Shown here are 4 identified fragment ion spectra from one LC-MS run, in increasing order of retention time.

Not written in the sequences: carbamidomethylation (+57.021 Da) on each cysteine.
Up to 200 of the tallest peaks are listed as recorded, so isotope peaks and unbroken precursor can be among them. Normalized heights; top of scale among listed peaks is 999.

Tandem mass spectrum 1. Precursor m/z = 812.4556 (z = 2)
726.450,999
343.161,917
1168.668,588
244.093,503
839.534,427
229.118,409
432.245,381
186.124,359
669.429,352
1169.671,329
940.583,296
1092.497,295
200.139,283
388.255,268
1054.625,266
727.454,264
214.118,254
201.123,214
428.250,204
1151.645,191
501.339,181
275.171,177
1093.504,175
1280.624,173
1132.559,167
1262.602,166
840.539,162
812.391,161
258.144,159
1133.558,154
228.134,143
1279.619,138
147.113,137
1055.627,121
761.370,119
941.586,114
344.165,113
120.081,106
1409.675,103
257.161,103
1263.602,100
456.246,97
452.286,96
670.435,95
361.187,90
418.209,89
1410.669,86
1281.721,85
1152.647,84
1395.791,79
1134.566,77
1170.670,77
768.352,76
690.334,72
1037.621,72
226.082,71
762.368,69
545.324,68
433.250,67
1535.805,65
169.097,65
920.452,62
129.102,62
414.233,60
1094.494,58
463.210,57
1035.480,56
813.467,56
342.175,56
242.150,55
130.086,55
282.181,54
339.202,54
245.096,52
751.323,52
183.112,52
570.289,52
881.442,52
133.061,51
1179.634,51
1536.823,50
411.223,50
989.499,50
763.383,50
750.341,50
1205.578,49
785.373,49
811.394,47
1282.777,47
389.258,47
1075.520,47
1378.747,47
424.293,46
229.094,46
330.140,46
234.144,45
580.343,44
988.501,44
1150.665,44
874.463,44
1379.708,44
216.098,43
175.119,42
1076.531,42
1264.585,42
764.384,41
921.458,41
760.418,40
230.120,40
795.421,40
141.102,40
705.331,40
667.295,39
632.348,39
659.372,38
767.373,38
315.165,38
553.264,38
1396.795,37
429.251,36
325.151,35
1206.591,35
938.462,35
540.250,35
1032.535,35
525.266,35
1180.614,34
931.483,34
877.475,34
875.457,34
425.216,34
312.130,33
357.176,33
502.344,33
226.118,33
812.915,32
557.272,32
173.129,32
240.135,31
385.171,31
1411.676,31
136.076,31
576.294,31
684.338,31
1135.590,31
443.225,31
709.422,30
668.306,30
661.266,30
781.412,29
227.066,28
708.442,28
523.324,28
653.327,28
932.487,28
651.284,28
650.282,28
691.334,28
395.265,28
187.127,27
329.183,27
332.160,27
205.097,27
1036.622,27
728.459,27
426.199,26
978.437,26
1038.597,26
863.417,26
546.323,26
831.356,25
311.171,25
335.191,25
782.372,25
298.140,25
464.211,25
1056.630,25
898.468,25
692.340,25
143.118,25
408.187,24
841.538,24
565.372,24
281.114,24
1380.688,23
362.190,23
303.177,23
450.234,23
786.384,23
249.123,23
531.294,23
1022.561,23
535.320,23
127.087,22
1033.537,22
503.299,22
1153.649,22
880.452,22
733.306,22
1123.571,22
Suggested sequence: VENINNTLGPALLQK (very strong)
Assigned peaks:
147.113 y1 +K
275.171 y2 +Q
388.255 y3 +L
501.339 y4 +L
669.429 y6 +PA
726.450 y7 +G
839.534 y8 +L
940.583 y9 +T
1054.625 y10 +N
1168.668 y11 +N
1395.791 y13 +NI
229.118 b2 +VE
343.161 b3 +N
456.246 b4 +I
570.289 b5 +N
785.373 b7 +NT
898.468 b8 +L
1123.571 b11 +GPA
129.102 y1-H2O
130.086 y1-NH3
257.161 y2-H2O
258.144 y2-NH3
709.422 y7-NH3
1036.622 y10-H2O
1150.665 y11-H2O
1151.645 y11-NH3
325.151 b3-H2O
553.264 b5-NH3
767.373 b7-H2O
768.352 b7-NH3
880.452 b8-H2O
881.442 b8-NH3
938.462 b9-NH3
201.123 a2
315.165 a3
428.250 a4
141.102 internal PA-CO
169.097 internal PA
200.139 internal NI-CO
216.098 internal NT
226.082 internal EN-H2O
226.118 internal GPA
228.134 internal NI
229.094 internal NN
242.150 internal LQ
244.093 internal EN
282.181 internal PAL
311.171 internal NTL-H2O
312.130 internal NNT-H2O
329.183 internal NTL
330.140 internal NNT
339.202 internal LGPA
342.175 internal NIN
357.176 internal ENI
395.265 internal PALL
443.225 internal INNT
523.324 internal PALLQ
230.120 b2 M+1
245.096 internal EN M+1
344.165 b3 M+1
389.258 y3 M+1
429.251 a4 M+1
502.344 y4 M+1
670.435 y6 M+1
727.454 y7 M+1
728.459 y7 M+2
840.539 y8 M+1
841.538 y8 M+2
941.586 y9 M+1
1055.627 y10 M+1
1056.630 y10 M+2
1152.647 y11-NH3 M+1
1153.649 y11-NH3 M+2
1169.671 y11 M+1
1170.670 y11 M+2
1396.795 y13 M+1
Another precursor seems to contribute: NVFGIGDCTNLPTSK, charge 2, m/z 811.89; its peaks: b2 214.118, y2 234.144, y3 335.191, b3 361.187, b4 418.209, y4 432.245, b5 531.294, y6 659.372, y7 760.418, y8 920.452, y9 1035.480, y10 1092.497, y11 1205.578, y12 1262.602, y13 1409.675

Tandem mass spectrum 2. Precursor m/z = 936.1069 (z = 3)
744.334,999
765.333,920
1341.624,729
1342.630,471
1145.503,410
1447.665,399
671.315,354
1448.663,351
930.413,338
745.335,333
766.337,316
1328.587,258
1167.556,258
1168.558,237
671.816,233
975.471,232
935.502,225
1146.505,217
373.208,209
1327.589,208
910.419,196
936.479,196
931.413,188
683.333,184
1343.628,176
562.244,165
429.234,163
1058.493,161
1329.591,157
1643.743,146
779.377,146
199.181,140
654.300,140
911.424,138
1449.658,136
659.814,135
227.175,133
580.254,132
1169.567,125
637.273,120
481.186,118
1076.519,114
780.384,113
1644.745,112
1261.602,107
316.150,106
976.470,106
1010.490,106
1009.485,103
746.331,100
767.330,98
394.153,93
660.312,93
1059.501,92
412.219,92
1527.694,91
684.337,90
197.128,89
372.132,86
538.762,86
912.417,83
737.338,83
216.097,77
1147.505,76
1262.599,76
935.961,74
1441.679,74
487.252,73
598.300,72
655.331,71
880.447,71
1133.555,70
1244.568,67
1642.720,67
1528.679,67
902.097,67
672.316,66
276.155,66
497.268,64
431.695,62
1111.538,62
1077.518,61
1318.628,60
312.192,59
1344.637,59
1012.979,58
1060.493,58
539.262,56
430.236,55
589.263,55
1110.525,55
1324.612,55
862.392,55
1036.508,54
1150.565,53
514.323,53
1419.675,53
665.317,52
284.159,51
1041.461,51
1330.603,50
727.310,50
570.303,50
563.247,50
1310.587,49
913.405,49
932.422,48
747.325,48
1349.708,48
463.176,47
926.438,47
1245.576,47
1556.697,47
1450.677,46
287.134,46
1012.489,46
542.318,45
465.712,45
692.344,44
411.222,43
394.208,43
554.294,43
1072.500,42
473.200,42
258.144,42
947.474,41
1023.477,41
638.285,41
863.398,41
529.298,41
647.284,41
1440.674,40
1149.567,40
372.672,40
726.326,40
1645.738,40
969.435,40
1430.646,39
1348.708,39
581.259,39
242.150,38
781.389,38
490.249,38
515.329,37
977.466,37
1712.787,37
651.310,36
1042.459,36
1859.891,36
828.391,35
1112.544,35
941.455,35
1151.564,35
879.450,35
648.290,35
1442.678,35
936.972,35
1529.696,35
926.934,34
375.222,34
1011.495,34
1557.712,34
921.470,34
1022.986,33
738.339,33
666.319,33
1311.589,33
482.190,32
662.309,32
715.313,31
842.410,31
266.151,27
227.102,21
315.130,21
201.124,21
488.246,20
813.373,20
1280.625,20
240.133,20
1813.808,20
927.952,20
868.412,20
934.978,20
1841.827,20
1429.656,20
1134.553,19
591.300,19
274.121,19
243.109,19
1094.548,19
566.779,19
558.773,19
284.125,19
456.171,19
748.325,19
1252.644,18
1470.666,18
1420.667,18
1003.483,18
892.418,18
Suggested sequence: CLHSVGQPLTGQGEPVSQWPCNPEK picked at isotope +1 (strong)
Assigned peaks:
276.155 y2 +EK
373.208 y3 +P
487.252 y4 +N
647.284 y5 +C
744.334 y6 +P
372.672 y6++
930.413 y7 +W
465.712 y7++
1145.503 y9 +SQ
1244.568 y10 +V
1341.624 y11 +P
671.315 y11++
1470.666 y12 +E
1527.694 y13 +G
828.391 y14++ +Q
1712.787 y15 +G
1813.808 y16 +T
1012.489 y18++ +PL
1076.519 y19++ +Q
274.121 b2 +CL
654.300 b6
1150.565 b11
258.144 y2-H2O
726.326 y6-H2O
727.310 y6-NH3
1041.461 y8-NH3
1324.612 y11-NH3
662.309 y11-H2O++
1003.483 y18-H2O++
765.333 b7-NH3
862.392 b8-NH3
431.695 b8-NH3++
975.471 b9-NH3
488.246 b9-NH3++
538.762 b10-NH3++
1133.555 b11-NH3
566.779 b11-H2O++
1261.602 b12-NH3
1318.628 b13-NH3
659.814 b13-NH3++
1447.665 b14-NH3
1022.986 b19-NH3++
197.128 internal PV
216.097 internal SQ
227.102 internal EP
243.109 internal GQG
266.151 internal PVS-H2O
284.125 internal GEP
284.159 internal PVS
287.134 internal TGQ
312.192 internal PLT
315.130 internal QGE
372.132 internal PCN
412.219 internal PVSQ
497.268 internal PLTGQ
554.294 internal PLTGQG
598.300 internal PVSQW
539.262 b10-NH3++ M+1
648.290 y5 M+1
660.312 b13-NH3++ M+1
671.816 y11++ M+1
672.316 y11++ M+2
745.335 y6 M+1
746.331 y6 M+2
766.337 b7-NH3 M+1
863.398 b8-NH3 M+1
931.413 y7 M+1
932.422 y7 M+2
976.470 b9-NH3 M+1
977.466 b9-NH3 M+2
1042.459 y8-NH3 M+1
1134.553 b11-NH3 M+1
1146.505 y9 M+1
1147.505 y9 M+2
1151.564 b11 M+1
1245.576 y10 M+1
1262.599 b12-NH3 M+1
1342.630 y11 M+1
1343.628 y11 M+2
1344.637 y11 M+3
1448.663 b14-NH3 M+1
1449.658 b14-NH3 M+2

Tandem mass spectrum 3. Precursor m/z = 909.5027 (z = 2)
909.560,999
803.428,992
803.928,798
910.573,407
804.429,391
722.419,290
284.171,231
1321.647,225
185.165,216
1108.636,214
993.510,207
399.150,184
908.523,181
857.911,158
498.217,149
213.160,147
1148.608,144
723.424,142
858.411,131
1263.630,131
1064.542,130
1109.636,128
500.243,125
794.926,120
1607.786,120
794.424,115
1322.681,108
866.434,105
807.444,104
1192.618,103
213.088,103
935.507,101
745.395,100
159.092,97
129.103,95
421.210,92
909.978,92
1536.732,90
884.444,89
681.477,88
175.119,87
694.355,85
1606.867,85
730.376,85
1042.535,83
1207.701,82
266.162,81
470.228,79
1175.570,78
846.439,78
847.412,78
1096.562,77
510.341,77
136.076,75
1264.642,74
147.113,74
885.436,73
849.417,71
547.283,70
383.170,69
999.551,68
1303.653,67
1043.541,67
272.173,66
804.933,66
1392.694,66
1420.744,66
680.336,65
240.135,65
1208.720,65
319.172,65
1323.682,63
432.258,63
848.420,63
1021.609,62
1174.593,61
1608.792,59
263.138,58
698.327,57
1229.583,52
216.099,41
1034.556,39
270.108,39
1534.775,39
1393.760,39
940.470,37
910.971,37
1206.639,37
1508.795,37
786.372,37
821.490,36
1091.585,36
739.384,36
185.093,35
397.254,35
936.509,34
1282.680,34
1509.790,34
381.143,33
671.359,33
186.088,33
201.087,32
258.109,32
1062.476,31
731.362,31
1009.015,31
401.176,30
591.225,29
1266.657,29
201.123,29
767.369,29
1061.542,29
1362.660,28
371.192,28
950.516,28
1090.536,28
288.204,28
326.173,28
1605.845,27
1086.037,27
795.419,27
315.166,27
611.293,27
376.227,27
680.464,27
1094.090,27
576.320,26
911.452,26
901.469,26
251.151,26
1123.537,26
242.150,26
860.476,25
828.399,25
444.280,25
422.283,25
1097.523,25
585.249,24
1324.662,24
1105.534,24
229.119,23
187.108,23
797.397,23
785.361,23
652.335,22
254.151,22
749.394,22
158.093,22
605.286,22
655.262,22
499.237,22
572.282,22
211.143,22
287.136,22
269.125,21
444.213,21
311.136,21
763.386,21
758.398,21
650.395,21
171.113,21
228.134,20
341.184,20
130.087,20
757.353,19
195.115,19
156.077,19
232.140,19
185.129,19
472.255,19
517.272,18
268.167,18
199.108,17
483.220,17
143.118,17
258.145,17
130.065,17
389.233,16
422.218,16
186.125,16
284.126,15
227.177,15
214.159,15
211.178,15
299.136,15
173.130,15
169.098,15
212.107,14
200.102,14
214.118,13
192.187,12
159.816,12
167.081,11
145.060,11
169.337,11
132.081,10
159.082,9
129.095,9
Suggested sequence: VLPN[+0.9840]GEVSLSVPDLIHK (very strong)
Assigned peaks:
147.113 y1 +K
284.171 y2 +H
397.254 y3 +I
510.341 y4 +L
722.419 y6 +PD
821.490 y7 +V
1021.609 y9 +LS
1108.636 y10 +S
1207.701 y11 +V
1393.760 y13 +GE
1508.795 y14 +N[+0.9840]
1605.845 y15 +P
803.428 y15++
213.160 b2 +VL
611.293 b6
797.397 b8 +VS
129.103 y1-H2O
130.087 y1-NH3
266.162 y2-H2O
794.424 y15-H2O++
185.165 a2
270.108 internal PN[+0.9840]G
326.173 internal LPN[+0.9840]
399.150 internal PN[+0.9840]GE
498.217 internal PN[+0.9840]GEV
585.249 internal PN[+0.9840]GEVS
723.424 y6 M+1
794.926 y15-H2O++ M+1
803.928 y15++ M+1
804.429 y15++ M+2
804.933 y15++ M+3
1109.636 y10 M+1
1509.790 y14 M+1

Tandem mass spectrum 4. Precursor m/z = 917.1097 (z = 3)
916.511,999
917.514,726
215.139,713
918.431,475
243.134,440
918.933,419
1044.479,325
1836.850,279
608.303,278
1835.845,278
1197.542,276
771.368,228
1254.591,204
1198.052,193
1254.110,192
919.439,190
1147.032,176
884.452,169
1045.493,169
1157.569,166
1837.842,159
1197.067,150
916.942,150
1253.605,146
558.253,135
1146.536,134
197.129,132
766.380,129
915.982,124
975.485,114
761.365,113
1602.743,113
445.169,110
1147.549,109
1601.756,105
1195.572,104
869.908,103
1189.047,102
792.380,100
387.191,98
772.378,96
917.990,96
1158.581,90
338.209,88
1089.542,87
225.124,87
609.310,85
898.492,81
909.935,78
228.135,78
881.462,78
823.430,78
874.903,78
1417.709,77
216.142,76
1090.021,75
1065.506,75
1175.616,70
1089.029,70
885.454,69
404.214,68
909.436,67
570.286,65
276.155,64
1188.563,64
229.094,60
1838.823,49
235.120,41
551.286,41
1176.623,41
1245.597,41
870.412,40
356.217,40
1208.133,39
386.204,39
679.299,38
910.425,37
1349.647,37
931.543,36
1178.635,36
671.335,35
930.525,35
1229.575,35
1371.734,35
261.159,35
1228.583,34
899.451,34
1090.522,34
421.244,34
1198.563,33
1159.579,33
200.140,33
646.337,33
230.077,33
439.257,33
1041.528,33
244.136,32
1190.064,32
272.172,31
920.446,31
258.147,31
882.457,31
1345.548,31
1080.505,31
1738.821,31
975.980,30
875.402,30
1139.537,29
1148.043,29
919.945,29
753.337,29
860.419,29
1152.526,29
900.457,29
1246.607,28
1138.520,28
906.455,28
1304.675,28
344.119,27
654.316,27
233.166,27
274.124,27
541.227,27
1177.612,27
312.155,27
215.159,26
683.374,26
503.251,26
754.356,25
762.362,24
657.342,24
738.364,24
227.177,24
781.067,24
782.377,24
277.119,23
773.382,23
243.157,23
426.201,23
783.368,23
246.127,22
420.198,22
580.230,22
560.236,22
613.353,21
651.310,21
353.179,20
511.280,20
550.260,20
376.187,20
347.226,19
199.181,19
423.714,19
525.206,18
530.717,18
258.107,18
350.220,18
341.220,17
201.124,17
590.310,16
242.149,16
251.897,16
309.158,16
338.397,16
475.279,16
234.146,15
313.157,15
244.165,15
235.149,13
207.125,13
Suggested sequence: EILTDNNIPHGQCVICLYGFQEK picked at isotope +1 (strong)
Assigned peaks:
276.155 y2 +EK
404.214 y3 +Q
551.286 y4 +F
608.303 y5 +G
771.368 y6 +Y
884.452 y7 +L
1044.479 y8 +C
1157.569 y9 +I
1601.756 y13
1738.821 y14 +H
869.908 y14++
1835.845 y15 +P
1089.029 y18++ +NNI
1146.536 y19++ +D
1197.067 y20++ +T
1253.605 y21++ +L
243.134 b2 +EI
356.217 b3 +L
258.147 y2-H2O
386.204 y3-H2O
387.191 y3-NH3
754.356 y6-NH3
1139.537 y9-H2O
570.286 y9-H2O++
792.380 y13-H2O++
909.436 y15-H2O++
1080.505 y18-NH3++
1188.563 y20-NH3++
225.124 b2-H2O
338.209 b3-H2O
439.257 b4-H2O
782.377 b7-H2O
783.368 b7-NH3
1228.583 b21-NH3++
215.139 a2
199.181 internal IL-CO
200.140 internal NI-CO
207.125 internal PH-CO
227.177 internal IL
228.135 internal NI
229.094 internal NN
230.077 internal DN
235.120 internal PH
246.127 internal IC-CO
258.107 internal QE
274.124 internal IC
344.119 internal DNN
420.198 internal PHGQ
445.169 internal TDNN
580.230 internal PHGQC
679.299 internal PHGQCV
216.142 a2 M+1
244.136 b2 M+1
609.310 y5 M+1
772.378 y6 M+1
773.382 y6 M+2
870.412 y14++ M+1
885.454 y7 M+1
909.935 y15-H2O++ M+1
1147.032 y19++ M+1
1158.581 y9 M+1
1159.579 y9 M+2
1254.110 y21++ M+1
1836.850 y15 M+1
1837.842 y15 M+2

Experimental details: The sample derives from Homo sapiens. Experimental condition: run type: fraction series; strain: Hep3B; material: cells; health: hepatocellular carcinoma; method: Q Exactive, data-dependent LC-MS/MS; fraction: fraction 9. Fragmentation mode: HCD.